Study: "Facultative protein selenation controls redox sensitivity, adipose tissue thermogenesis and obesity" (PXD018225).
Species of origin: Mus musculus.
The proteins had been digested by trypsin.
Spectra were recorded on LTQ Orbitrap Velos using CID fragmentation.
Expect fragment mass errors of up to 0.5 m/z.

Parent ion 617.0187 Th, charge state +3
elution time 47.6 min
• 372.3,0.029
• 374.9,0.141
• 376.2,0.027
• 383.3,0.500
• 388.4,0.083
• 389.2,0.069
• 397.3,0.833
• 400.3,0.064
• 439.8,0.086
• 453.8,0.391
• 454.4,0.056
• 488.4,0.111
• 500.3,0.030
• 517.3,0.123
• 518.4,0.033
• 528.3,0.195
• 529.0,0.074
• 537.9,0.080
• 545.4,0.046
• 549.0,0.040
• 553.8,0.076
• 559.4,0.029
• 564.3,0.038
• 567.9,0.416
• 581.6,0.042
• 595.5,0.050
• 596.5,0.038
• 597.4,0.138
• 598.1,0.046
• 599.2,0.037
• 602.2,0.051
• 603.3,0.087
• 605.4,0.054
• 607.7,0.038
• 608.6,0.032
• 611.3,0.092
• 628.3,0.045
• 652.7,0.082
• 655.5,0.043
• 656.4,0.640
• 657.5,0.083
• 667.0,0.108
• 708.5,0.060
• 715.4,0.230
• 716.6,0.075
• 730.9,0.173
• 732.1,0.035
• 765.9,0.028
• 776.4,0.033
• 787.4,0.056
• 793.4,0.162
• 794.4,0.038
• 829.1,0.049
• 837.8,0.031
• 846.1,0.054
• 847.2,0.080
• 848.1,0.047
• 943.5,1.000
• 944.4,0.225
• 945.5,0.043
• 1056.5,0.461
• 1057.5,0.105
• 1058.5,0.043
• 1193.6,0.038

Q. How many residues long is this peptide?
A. 13 residues long.

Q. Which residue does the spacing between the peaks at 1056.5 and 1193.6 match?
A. Between the peaks lies a gap of 137.1, matching histidine (H), for which the residue mass is 137.1.

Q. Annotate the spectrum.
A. 517.3 = y_4 | 715.4 = y_6 +VV | 943.5 = y_7 +C[Nethylmaleimide] | 1056.5 = y_8 +L | 529.0 = y_8²⁺ | 1193.6 = y_9 +H | 597.4 = y_9²⁺ | 400.3 = b_2 +[TMT6plex]-GL | 528.3 = b_3 +Q | 656.4 = b_4 +Q | 793.4 = b_5 +H | 397.3 = b_5²⁺ | 453.8 = b_6²⁺ +L | 567.9 = b_7²⁺ +C[Nethylmaleimide] | 667.0 = b_9²⁺ +VV | 730.9 = b_10²⁺ +Q | 787.4 = b_11²⁺ +L | 776.4 = b_5-NH3 | 611.3 = parent-H2O³⁺ | 518.4 = y_4 isotope | 657.5 = b_4 isotope | 716.6 = y_6 isotope | 794.4 = b_5 isotope | 944.4 = y_7 isotope | 1057.5 = y_8 isotope

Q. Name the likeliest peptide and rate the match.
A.
1) [TMT6plex]-GLQQHLC[Nethylmaleimide]VVQLTR (99%)

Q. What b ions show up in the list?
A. b2, b3, b4, b5, b6, b7, b9, b10 and b11.

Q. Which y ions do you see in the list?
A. y4, y6, y7, y8 and y9.

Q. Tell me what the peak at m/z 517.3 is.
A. That's y_4 at m/z 517.3, in other words the last 4 residues (QLTR), charge 1+.